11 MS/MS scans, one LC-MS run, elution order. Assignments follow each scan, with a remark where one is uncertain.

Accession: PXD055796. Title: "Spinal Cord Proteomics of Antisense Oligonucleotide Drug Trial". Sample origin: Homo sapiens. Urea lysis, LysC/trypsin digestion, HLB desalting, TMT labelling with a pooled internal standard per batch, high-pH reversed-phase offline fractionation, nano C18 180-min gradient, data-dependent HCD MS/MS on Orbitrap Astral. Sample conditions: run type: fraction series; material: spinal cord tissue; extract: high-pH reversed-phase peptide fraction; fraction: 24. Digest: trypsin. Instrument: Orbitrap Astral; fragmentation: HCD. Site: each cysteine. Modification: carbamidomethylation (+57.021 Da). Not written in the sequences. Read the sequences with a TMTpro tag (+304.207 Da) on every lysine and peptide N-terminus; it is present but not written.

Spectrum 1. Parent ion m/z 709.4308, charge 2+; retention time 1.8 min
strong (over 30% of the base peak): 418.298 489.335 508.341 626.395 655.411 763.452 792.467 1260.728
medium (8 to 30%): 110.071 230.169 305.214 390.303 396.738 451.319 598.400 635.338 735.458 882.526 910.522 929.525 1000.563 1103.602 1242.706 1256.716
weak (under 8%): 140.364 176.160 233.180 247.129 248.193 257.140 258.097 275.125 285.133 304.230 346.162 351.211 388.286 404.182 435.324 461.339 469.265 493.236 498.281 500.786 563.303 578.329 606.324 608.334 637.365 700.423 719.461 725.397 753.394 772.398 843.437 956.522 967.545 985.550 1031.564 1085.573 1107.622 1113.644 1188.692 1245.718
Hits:
1) LAHHFGK (confidence 99%)
Protein's organism: Homo sapiens
Annotation: 110.071 Imm-H; 247.129 int(HH-CO); 257.140 int(HF-CO); 275.125 int(HH); 285.133 int(HF); 305.214 whole tag; 346.162 int(AHH); 390.303 a1; 396.738 y4 2+; 418.298 b1; 451.319 y1; 461.339 a2; 489.335 b2; 500.786 y6 2+; 508.341 y2; 598.400 a3; 626.395 b3; 655.411 y3; 700.423 precursor-H2O 2+; 735.458 a4; 763.452 b4; 792.467 y4; 882.526 a5; 910.522 b5; 929.525 y5; 967.545 b6; 1000.563 y6

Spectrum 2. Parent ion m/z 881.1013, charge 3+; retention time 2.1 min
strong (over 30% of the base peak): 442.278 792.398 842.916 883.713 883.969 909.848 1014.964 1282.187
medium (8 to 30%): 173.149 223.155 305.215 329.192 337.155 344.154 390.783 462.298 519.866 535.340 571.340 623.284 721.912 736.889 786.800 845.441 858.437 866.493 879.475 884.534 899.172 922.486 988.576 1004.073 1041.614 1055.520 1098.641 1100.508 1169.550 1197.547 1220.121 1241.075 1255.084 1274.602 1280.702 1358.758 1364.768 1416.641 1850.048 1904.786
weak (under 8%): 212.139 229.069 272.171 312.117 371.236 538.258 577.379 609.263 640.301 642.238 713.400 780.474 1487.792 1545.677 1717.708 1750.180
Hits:
1) KAN(deam)DGEGGDEEAGTEEAVPR at M+1 (confidence 60%)
Annotation: 272.171 y2; 305.215 whole tag; 371.236 y3; 442.278 y4; 462.298 b3 2+; 858.437 y8; 1169.550 y11-H2O; 1416.641 y14; 1545.677 y15; 1717.708 y17

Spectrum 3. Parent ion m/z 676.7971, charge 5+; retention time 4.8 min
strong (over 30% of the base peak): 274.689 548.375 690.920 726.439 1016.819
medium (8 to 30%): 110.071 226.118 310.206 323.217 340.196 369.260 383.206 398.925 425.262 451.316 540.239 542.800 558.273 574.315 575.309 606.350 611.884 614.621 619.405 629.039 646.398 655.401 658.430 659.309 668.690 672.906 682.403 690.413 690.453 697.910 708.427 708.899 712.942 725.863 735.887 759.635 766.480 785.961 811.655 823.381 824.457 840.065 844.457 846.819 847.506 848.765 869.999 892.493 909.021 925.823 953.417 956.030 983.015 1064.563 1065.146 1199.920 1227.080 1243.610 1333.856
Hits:
1) KPLTSSSAAPQ(deam)RPISTQRTAAAPK at M+2 (confidence 35%)
2) KPLTSSSAAPQRPISTQ(deam)RTAAAPK at M+2 (confidence 30%)
3) KPLTSSSAAPQRPISTQRTAAAPK at M+3 (confidence 15%)
The 1 Da shift has two readings: isotope or deamidation.
Annotation for the leading candidate: 274.689 y2 2+; 310.206 y3 2+; 369.260 b1 2+; 451.316 y1; 548.375 y2; 611.884 b6 2+; 619.405 y3; 646.398 b7-H2O 2+; 655.401 b7 2+; 682.403 b8-NH3 2+; 690.453 y4; 690.920 b8 2+; 726.439 b9 2+; 909.021 b12-NH3 2+

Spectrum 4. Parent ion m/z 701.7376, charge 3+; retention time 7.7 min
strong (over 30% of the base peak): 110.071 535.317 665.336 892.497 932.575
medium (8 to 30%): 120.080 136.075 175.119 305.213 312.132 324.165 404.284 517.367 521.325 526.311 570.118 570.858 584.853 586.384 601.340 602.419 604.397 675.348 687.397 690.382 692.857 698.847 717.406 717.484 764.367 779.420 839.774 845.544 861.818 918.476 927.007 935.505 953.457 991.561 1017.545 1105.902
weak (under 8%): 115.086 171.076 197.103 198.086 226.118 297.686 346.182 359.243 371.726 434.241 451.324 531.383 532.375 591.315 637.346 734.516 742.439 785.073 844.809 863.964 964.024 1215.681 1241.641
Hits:
1) VLSIQSHVIRGYVGN(deam)R (confidence 90%)
Protein's organism: Homo sapiens
Annotation: 110.071 Imm-H; 136.075 Imm-Y; 175.119 y1; 305.213 whole tag; 324.165 int(SHV); 404.284 b1; 517.367 b2; 526.311 b7-H2O 2+; 535.317 b7 2+; 584.853 b8 2+; 586.384 b3-H2O; 604.397 b3; 717.484 b4; 845.544 b5; 918.476 y8-NH3; 932.575 b6; 935.505 y8; 1017.545 y9-NH3; 1241.641 y11-NH3

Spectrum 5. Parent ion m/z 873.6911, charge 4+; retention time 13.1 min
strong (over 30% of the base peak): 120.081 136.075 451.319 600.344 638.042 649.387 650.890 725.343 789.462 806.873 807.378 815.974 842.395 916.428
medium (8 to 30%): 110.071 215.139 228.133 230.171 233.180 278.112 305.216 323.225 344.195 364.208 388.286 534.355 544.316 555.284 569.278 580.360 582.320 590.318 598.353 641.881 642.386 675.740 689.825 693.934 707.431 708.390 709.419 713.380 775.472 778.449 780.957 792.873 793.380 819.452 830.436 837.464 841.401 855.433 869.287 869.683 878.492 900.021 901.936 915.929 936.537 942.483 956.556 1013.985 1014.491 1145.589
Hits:
1) GYGLCHGSAGNAYAFLTLYNLTQDM(ox)K at M+2 (confidence 90%)
Protein's organism: Homo sapiens
Annotation: 110.071 Imm-H; 120.081 Imm-F; 136.075 Imm-Y; 305.216 whole tag; 451.319 y1; 534.355 y2-CH4SO; 582.320 b3; 598.353 y2; 689.825 b11 2+; 713.380 y3; 725.343 b12 2+; 806.873 b13 2+; 807.378 b13 2+ isotope; 842.395 b14 2+; 855.433 b5; 878.492 y5-CH4SO; 915.929 b15 2+; 916.428 b15 2+ isotope; 942.483 y5; 1013.985 b17-H2O 2+; 1014.491 b17-H2O 2+ isotope

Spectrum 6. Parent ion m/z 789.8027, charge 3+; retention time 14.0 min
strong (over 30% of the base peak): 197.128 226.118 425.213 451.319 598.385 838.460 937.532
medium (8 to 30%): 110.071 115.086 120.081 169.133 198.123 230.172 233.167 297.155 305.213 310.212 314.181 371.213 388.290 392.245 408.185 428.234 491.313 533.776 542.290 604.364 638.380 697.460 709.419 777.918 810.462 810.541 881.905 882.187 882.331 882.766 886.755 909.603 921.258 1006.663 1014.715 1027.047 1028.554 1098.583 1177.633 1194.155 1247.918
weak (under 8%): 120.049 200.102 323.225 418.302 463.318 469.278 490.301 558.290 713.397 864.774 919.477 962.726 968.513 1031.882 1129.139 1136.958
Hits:
1) SVFAEVPQAQPVLVFK (confidence 99%)
Protein's organism: Homo sapiens
Annotation: 120.081 Imm-F; 169.133 int(VP-CO); 197.128 int(VP); 198.123 int(PQ-CO); 200.102 int(QA); 226.118 int(PQ); 297.155 int(PQA); 305.213 whole tag; 310.212 int(PVL); 392.245 b1; 425.213 int(PQAQ); 451.319 y1; 463.318 a2; 491.313 b2; 598.385 y2; 638.380 b3; 697.460 y3; 709.419 b4; 810.462 a5; 810.541 y4; 838.460 b5; 909.603 y5; 937.532 b6; 1006.663 y6

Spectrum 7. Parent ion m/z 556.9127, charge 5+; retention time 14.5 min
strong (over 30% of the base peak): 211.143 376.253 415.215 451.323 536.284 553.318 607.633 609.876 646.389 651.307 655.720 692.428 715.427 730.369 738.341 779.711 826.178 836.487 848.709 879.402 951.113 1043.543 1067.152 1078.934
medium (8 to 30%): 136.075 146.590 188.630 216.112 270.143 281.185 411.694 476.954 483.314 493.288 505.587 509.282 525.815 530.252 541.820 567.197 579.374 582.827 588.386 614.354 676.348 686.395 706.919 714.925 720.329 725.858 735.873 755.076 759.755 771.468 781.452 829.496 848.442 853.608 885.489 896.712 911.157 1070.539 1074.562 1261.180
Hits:
1) ACDSVTSNVLPLLLEQFHK at M+1 (confidence 99%)
Protein's organism: Homo sapiens
Annotation: 376.253 b1; 451.323 y1; 476.954 y9 3+; 536.284 b2; 553.318 y6 2+; 588.386 y2; 651.307 b3; 714.925 y9 2+; 715.427 y9 2+ isotope; 720.329 b4-H2O; 738.341 b4; 771.468 y10 2+

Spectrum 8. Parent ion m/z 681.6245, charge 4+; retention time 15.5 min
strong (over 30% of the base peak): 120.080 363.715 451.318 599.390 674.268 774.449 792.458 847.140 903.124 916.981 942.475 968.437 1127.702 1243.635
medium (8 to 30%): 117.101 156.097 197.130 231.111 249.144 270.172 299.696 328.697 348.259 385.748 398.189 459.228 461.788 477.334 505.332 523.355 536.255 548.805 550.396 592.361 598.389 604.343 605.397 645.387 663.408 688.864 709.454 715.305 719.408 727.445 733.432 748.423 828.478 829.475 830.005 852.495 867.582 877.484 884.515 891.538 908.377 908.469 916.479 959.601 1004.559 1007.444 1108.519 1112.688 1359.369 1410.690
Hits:
1) LSWTVPEGQFDSFVVQFK at M+1 (confidence 65%)
Annotation: 120.080 Imm-F; 299.696 y2 2+; 451.318 y1; 477.334 a2; 505.332 b2; 598.389 y2; 599.390 y2 isotope; 663.408 a3; 774.449 b4-H2O; 792.458 b4; 891.538 b5; 916.479 y13 2+; 916.981 y13 2+ isotope

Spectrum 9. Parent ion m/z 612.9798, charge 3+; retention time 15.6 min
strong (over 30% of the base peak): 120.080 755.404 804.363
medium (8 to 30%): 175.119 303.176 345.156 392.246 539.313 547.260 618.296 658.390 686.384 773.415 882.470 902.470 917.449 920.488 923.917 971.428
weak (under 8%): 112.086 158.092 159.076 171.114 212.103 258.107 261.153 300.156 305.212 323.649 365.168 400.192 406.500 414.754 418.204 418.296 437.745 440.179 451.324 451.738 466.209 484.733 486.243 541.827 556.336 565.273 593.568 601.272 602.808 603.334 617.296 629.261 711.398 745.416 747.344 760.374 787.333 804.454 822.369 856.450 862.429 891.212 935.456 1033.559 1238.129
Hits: no peptide assigned

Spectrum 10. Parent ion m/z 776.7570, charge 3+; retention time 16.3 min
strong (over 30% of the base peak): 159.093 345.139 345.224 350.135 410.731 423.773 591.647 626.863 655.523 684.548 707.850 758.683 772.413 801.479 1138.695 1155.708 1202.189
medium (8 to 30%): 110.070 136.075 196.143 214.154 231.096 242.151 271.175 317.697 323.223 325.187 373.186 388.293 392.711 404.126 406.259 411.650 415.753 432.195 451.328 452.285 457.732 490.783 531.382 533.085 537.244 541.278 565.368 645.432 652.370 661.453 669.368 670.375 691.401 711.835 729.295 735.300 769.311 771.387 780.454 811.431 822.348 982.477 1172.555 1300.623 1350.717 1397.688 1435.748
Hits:
1) TYTDQCVQILTELLGLR at M+1 (confidence 55%)
Annotation: 136.075 Imm-Y; 271.175 y2-NH3; 345.139 int(TDQ); 345.224 y3; 404.126 int(DQC); 406.259 b1; 652.370 b3-H2O; 670.375 b3; 801.479 y7; 1138.695 y10-NH3; 1155.708 y10; 1172.555 b7; 1300.623 b8

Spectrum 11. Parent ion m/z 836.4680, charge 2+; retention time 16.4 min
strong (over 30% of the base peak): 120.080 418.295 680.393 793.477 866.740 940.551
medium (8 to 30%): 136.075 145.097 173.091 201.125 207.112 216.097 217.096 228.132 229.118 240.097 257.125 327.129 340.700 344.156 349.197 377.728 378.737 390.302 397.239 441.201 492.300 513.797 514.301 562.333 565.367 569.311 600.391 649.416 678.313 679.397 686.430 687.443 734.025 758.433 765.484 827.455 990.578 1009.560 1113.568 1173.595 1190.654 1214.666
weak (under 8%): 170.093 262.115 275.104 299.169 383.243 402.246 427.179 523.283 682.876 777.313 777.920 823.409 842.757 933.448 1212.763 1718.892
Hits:
1) LFDIFSQQVATV (confidence 50%)
Annotation: 120.080 Imm-F; 201.125 y2-H2O; 299.169 int(QVA); 344.156 int(SQQ); 390.302 a1; 418.295 b1; 565.367 b2; 680.393 b3; 765.484 a4; 793.477 b4; 827.455 precursor-H2O 2+; 940.551 b5; 1009.560 b6-H2O